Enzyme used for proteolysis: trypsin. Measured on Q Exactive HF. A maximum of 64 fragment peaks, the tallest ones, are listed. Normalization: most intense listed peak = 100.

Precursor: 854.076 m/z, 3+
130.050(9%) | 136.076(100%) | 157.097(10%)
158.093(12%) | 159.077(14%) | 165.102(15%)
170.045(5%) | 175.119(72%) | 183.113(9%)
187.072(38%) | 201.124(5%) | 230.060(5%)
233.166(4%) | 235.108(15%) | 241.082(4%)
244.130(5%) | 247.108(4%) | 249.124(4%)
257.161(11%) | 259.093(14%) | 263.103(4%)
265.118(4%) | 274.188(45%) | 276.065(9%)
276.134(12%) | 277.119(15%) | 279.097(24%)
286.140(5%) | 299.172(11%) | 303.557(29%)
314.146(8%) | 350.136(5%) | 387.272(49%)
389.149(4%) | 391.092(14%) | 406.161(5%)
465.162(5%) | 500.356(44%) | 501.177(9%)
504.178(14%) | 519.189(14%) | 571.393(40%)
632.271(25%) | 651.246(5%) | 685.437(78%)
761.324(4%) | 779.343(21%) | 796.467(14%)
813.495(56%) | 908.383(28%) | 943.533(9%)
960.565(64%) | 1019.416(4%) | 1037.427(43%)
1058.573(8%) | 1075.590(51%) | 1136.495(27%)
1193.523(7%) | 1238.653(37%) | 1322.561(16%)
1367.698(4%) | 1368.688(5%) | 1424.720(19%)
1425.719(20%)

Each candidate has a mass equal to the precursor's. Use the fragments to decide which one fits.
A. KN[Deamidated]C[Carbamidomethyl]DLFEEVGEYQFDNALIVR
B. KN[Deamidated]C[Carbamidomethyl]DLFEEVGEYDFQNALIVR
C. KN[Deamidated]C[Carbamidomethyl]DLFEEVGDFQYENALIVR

Choice B (KN[Deamidated]C[Carbamidomethyl]DLFEEVGEYDFQNALIVR). Matched fragment ions of the b and y series: 19 for A, 21 for B and 16 for C.

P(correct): 0.98
Assignments: 136.076 is imm. Y | 157.097 is int VG | 158.093 is y1-NH3 | 159.077 is int GE-CO | 175.119 is y1 | 187.072 is int GE | 235.108 is int DF-CO | 241.082 is int EE-H2O | 244.130 is b2 | 249.124 is int FE-CO | 257.161 is y2-NH3 | 259.093 is int EE | 263.103 is int DF | 274.188 is y2 | 276.065 is int N[Deamidated]C[Carbamidomethyl] | 276.134 is int FQ | 277.119 is int FE | 279.097 is int YD | 286.140 is int EVG | 299.172 is int NAL | 314.146 is int QNA | 350.136 is int GEY | 387.272 is y3 | 389.149 is int C[Carbamidomethyl]DL | 391.092 is int N[Deamidated]C[Carbamidomethyl]D | 406.161 is int FEE | 465.162 is int GEYD | 500.356 is y4 | 501.177 is b4-H2O | 504.178 is int N[Deamidated]C[Carbamidomethyl]DL | 519.189 is b4 | 571.393 is y5 | 632.271 is b5 | 685.437 is y6 | 761.324 is b6-H2O | 779.343 is b6 | 796.467 is y7-NH3 | 813.495 is y7 | 908.383 is b7 | 943.533 is y8-NH3 | 960.565 is y8 | 1019.416 is b8-H2O | 1037.427 is b8 | 1058.573 is y9-NH3 | 1075.590 is y9 | 1136.495 is b9 | 1193.523 is b10 | 1238.653 is y10 | 1322.561 is b11 | 1367.698 is y11 | 1424.720 is y12 | 1425.719 is y12 13C